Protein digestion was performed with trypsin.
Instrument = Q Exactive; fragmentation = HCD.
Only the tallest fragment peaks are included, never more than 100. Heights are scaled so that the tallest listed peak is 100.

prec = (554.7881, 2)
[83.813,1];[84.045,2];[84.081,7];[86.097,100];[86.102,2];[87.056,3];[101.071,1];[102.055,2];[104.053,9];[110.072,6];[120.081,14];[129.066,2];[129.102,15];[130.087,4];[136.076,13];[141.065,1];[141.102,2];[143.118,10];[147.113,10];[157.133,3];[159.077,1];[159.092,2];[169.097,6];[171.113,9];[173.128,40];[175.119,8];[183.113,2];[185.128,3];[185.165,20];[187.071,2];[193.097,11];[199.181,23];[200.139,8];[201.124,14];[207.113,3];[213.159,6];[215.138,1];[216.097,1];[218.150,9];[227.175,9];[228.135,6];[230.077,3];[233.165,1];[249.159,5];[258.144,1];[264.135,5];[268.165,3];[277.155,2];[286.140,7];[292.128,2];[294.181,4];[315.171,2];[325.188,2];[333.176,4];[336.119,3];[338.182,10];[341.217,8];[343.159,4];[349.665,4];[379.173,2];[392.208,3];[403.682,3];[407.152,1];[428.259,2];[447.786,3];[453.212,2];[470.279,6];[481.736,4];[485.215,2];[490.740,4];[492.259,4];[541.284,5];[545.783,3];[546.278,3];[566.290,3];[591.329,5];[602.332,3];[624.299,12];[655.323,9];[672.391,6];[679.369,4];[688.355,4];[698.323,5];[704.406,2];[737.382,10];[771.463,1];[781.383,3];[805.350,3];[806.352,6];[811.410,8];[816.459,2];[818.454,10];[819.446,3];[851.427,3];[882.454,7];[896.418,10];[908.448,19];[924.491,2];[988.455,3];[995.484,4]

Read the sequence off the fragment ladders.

Precursor: m/z 554.7881; charge: 2+; neutral mass: 1107.562 Da.

y ladder, read from the C-terminal end, beginning with water plus a proton (19.018):
y1 175.119: +156.101 = R
y2 338.182: +163.063 = Y
y3 453.212: +115.030 = D
y4 566.290: +113.078 = L/I
y5 679.369: +113.079 = L/I
y7 851.427: +172.058 = a gap, perhaps D + G
y8 908.448: +57.021 = G
Remaining mass between the last y ion and MH+: 200.12 = a gap, perhaps L/I + S, or T + V

b series, reading in from the N-terminus, initial value a proton (1.007):
b2 201.124: +200.117 = a gap, perhaps L/I + S, or T + V
b3 258.144: +57.020 = G
b4 315.171: +57.027 = G

Between the cleavages of b 315.171 and y 679.369, by the precursor mass: 115.04 = D

That gives <200.117>GGDLLDYR; these steps do not settle the rest. L is written for L/I.

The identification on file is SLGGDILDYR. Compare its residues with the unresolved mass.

200.117 = SL (calculated 200.116)
The peptide's calculated mass is 1107.556 Da.

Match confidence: good, 90%
Matched peaks: y1 (175.119) | y2 (338.182) | y3 (453.212) | y4 (566.290) | y5 (679.369) | y7 (851.427) | y8 (908.448) | b2 (201.124) | b3 (258.144) | b4 (315.171) | b2-H2O (183.113) | a2 (173.128) | prec-H2O++ (545.783) | prec-NH3++ (546.278) | internal LGG (228.135) | internal GGD (230.077) | internal GDI (286.140) | internal LGGD (343.159) | L/I immonium (86.097) | Y immonium (136.076)